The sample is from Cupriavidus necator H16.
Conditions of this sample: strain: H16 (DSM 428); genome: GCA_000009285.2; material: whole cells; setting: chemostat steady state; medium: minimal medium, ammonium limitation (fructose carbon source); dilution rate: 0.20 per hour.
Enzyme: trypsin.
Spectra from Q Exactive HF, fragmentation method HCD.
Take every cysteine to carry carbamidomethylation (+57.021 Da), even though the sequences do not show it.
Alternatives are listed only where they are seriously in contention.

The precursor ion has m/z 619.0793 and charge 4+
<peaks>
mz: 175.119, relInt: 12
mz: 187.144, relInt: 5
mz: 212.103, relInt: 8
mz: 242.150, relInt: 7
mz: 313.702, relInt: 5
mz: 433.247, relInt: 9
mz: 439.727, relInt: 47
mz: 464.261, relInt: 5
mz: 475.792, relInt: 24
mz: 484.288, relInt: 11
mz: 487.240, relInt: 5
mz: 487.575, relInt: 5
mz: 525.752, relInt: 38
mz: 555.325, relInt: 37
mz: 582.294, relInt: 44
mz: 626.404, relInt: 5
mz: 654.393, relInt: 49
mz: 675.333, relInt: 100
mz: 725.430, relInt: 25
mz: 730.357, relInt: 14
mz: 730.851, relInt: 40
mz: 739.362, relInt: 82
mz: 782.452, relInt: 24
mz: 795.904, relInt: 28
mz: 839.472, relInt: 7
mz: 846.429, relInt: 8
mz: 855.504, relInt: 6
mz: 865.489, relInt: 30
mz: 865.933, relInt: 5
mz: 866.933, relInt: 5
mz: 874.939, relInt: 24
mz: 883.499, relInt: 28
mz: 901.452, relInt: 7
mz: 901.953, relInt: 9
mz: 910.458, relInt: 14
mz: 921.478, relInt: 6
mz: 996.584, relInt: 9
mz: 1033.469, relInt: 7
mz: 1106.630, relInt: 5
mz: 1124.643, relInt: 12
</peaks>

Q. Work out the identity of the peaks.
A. 175.119 is y1, 242.150 is LQ internal, 433.247 is b9-H2O²⁺, 439.727 is y7²⁺, 464.261 is y4, 484.288 is b4, 525.752 is y9²⁺, 555.325 is b5, 582.294 is y10²⁺, 654.393 is b6, 675.333 is y11²⁺, 725.430 is b7, 730.357 is y12-H2O²⁺, 730.851 is y12-NH3²⁺, 739.362 is y12²⁺, 782.452 is b8, 795.904 is y13²⁺, 846.429 is y14²⁺, 855.504 is a9, 865.489 is b9-H2O, 865.933 is y15-H2O²⁺, 874.939 is y15²⁺, 883.499 is b9, 901.452 is y16-H2O²⁺, 901.953 is y16-NH3²⁺, 910.458 is y16²⁺, 996.584 is b10, 1033.469 is y9-NH3, 1106.630 is b11-H2O, 1124.643 is b11

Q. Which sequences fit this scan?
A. IRVDAVAGTLQWLGDEREFAAR
P(correct): 99%

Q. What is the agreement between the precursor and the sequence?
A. Theory gives m/z 619.0791; the error is then +0.3 ppm.

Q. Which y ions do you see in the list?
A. y1, y4, y7, y9, y10, y11, y12, y13, y14, y15 and y16.

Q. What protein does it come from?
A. Phosphogluconate dehydratase (edd1, Q0KCF2), residues 548 to 569.